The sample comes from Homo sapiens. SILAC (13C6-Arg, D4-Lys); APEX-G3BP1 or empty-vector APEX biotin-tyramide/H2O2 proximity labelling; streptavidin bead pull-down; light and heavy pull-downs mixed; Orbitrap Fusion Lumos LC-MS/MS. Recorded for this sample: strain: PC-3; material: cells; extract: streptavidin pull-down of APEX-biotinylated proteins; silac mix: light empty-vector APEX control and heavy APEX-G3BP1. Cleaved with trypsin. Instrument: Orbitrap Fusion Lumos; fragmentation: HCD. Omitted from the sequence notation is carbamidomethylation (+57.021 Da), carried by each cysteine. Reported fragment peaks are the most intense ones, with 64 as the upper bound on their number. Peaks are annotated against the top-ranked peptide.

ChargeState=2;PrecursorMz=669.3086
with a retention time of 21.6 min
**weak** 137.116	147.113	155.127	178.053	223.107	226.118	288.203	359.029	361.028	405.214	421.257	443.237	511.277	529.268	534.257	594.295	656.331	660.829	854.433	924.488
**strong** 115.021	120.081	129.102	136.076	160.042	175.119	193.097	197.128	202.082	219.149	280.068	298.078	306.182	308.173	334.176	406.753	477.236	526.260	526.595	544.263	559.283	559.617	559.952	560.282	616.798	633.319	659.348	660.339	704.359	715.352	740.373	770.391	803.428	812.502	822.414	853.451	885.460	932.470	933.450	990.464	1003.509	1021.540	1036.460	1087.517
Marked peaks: y1 at 155.13, y6 at 656.33, y7 at 770.39, y8 at 933.45, y9 at 990.46, y10 at 1087.52, y10^2+ at 544.26, y1-H2O at 137.12, a2 at 223.11, imm(Y) at 136.08
Putative peptide: YSPGYNTEVGDK(+8)
Match confidence: 99%
Mods: a heavy SILAC label on K12; Precursor error: -0.0 ppm; Matched intensity: 17%; Bond coverage: 6 of 11; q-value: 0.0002; From protein: NADH dehydrogenase [ubiquinone] 1 alpha subcomplex subunit 10, mitochondrial (NDUFA10, O95299); Neutral mass: 1336.603 Da